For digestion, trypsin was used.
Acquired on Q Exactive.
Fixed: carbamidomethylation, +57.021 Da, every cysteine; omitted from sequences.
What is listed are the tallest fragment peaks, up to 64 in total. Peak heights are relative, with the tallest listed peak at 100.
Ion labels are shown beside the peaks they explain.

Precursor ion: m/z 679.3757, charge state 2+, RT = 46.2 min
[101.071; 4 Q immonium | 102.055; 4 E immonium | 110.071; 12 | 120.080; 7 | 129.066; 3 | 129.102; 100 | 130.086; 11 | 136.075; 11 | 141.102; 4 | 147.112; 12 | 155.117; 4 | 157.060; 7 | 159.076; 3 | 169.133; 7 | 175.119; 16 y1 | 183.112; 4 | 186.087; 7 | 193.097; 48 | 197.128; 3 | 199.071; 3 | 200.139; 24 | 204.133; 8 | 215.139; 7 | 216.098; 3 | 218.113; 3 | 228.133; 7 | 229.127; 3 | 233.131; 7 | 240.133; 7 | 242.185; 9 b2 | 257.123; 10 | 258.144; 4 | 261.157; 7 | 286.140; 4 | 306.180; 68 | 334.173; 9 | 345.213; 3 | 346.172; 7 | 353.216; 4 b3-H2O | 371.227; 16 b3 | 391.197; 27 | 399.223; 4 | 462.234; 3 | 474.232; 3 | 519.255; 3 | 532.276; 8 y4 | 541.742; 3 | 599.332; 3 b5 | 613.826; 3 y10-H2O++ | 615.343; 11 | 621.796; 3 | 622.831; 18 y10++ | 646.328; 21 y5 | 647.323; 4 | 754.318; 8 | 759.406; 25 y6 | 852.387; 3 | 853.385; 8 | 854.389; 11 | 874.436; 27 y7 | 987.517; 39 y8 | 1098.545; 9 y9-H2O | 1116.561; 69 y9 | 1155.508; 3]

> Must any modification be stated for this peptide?
None.

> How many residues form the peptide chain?
The peptide has 11 residues.

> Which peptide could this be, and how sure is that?
LKELDINTQQR
How sure: 99%

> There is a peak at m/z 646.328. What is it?
The peak at m/z 646.328 is the ion y5, which here means the last 5 residues (NTQQR), charge 1+.

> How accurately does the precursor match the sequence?
A theoretical m/z of 679.3753 puts the error at +0.5 ppm.

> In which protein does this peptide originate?
mitogen-activated protein kinase kinase (MEDL_66956, A0A8S3VCR2), residues 56 to 66 (shared; other genes: 1).